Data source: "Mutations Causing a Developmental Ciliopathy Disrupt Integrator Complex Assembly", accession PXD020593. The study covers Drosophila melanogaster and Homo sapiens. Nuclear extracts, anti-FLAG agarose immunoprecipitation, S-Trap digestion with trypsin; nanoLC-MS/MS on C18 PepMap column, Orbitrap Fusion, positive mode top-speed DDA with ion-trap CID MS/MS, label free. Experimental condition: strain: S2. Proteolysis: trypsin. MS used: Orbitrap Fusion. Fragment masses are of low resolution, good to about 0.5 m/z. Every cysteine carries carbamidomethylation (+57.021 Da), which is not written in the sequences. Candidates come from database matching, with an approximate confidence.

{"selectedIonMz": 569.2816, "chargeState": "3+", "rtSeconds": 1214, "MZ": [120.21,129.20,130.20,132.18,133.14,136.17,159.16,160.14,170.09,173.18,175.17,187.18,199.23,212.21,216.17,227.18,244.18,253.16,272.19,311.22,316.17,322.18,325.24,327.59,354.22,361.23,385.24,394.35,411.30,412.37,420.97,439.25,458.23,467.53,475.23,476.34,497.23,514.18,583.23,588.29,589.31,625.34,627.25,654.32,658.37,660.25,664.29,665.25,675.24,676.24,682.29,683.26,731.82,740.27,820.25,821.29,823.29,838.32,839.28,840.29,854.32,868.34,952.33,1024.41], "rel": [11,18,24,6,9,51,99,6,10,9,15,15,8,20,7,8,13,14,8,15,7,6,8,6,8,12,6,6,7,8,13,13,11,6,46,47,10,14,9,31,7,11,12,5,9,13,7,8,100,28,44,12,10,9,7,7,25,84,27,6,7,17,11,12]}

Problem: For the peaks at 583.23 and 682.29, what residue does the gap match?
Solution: The separation is 99.06, consistent with valine (V) at residue mass 99.07.

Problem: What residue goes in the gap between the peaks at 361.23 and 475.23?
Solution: The spacing comes out at 114.00. That corresponds to asparagine (N), residue mass 114.04.

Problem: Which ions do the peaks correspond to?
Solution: 136.17: Imm-Y; 159.16: Imm-W; 175.17: y1; 216.17: a2; 244.18: b2; 354.22: b3-H2O; 361.23: y3; 458.23: y4-NH3; 475.23: y4; 583.23: b5; 588.29: y5; 589.31: y5 iso1; 654.32: a6; 658.37: y6-NH3; 665.25: b6-NH3; 675.24: y6; 676.24: y6 iso1; 682.29: b6; 683.26: b6 iso1; 731.82: y12++; 838.32: y7; 839.28: y7 iso1; 868.34: b7; 1024.41: y8

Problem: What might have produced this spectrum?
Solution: DQKPNVWYSLNGER, very high